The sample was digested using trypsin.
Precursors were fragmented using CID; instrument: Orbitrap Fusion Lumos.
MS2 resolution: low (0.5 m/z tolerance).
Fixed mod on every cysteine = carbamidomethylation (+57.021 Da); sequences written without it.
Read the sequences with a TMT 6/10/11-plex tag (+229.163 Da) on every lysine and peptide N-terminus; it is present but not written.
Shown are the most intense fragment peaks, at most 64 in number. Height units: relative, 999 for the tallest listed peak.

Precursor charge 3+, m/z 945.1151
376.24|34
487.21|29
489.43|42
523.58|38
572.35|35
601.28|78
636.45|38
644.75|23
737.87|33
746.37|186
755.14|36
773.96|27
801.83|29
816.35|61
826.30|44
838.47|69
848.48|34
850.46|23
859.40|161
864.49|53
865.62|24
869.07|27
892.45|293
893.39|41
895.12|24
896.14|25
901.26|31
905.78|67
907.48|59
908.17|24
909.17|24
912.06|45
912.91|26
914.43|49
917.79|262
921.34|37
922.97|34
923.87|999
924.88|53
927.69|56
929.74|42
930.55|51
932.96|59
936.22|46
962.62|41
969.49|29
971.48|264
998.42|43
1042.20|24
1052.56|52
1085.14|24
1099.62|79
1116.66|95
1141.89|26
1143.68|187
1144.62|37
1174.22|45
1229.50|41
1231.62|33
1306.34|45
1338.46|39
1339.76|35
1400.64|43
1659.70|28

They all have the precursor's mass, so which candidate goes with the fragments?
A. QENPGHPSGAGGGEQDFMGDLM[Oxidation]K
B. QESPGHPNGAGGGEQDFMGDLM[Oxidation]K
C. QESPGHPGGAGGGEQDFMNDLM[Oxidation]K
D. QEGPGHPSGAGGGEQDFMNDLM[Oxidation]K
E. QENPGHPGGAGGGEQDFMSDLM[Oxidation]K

Answer: E, QENPGHPGGAGGGEQDFMSDLM[Oxidation]K.

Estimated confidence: 99%
Fragment annotation: b17-H2O++ (923.87); b6 (892.45); y17++ or b7-H2O (971.48); b16++ (859.40); y7 (1116.66); b3 (601.28); y5 (838.47); b17++ (932.96); a6 (864.49); y21++ (1174.22); b18++ (998.42); b6 13C (893.39); y3 (636.45); y1 (376.24); y16++ (922.97); b14++ (737.87); b2 (487.21); y6 (969.49); y13 (1659.70); b19++ (1042.20); b12++ (644.75)